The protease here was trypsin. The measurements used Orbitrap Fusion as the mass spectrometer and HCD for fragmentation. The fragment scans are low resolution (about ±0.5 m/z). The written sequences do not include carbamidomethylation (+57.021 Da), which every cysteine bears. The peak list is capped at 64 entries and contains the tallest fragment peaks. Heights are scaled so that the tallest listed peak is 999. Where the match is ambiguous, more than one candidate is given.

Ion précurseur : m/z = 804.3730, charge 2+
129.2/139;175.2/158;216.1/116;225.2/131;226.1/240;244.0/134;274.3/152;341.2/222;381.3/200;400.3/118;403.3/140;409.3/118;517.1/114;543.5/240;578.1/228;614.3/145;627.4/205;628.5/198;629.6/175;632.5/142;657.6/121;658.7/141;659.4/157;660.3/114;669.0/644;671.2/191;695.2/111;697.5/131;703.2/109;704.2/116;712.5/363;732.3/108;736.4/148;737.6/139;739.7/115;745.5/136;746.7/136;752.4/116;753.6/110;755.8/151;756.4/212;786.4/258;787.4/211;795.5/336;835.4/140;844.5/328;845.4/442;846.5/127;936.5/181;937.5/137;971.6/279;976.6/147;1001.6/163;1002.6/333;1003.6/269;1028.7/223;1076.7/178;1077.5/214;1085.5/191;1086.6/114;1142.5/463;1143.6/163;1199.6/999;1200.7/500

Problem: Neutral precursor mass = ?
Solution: With 1.00728 as the proton mass, (m/z − 1.00728) × 2 = 1606.731 Da.

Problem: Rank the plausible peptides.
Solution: PSSHGGGGPAAAEEEVR (confidence 0.99)

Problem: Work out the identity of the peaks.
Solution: 175.2 = y1, 244.0 = a3, 403.3 = y3, 409.3 = b4, 543.5 = y11(2+), 669.0 = y14(2+), 712.5 = y15(2+), 732.3 = y6, 755.8 = y16(2+), 795.5 = prec-H2O(2+), 971.6 = y9, 1085.5 = y11, 1086.6 = y11 13C, 1142.5 = y12, 1143.6 = y12 13C, 1199.6 = y13, 1200.7 = y13 13C

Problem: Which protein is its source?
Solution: Diacylglycerol O-acyltransferase 1 (DGAT1, O75907), residues 16 to 32.